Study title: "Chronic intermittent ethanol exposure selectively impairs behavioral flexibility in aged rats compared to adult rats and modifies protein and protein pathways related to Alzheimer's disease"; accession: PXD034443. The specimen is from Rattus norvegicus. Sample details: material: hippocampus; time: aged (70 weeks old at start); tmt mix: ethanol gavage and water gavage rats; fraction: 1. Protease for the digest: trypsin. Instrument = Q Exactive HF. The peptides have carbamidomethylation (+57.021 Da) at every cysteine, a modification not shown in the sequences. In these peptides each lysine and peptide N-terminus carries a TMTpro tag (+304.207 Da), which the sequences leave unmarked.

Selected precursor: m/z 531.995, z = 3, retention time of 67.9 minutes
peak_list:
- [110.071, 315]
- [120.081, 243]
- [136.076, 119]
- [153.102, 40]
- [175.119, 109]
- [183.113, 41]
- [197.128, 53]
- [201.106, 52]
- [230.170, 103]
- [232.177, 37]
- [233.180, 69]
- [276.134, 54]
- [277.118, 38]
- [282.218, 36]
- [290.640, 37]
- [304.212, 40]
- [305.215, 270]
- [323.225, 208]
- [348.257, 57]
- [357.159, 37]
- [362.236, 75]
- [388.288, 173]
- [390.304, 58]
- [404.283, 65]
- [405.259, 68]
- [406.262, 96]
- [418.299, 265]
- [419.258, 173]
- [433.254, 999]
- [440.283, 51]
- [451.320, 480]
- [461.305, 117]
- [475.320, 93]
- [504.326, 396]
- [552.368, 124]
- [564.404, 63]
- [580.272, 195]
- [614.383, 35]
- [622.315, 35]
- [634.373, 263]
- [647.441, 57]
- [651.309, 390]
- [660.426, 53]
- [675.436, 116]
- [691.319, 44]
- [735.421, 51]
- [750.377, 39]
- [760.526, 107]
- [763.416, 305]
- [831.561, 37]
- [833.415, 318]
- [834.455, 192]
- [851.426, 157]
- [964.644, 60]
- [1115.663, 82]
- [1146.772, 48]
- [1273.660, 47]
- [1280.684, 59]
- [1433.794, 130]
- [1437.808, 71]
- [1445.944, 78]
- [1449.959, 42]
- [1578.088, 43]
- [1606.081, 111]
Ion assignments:
  451.320 y1
  564.404 y2
  647.441 y3
  760.526 y4
  831.561 y5
  406.262 b1
  634.373 b3
  763.416 b4
  834.455 b5
  735.421 a4
  305.215 whole tag
Candidates:
  TVEEALT(-h2o)IK - fairly confident
Intensity explained: 23%
Bonds covered: 7 of 8
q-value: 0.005
From protein: Iron-sulfur cluster assembly enzyme ISCU (Iscu, F6T7V8)
Protein positions: 113-121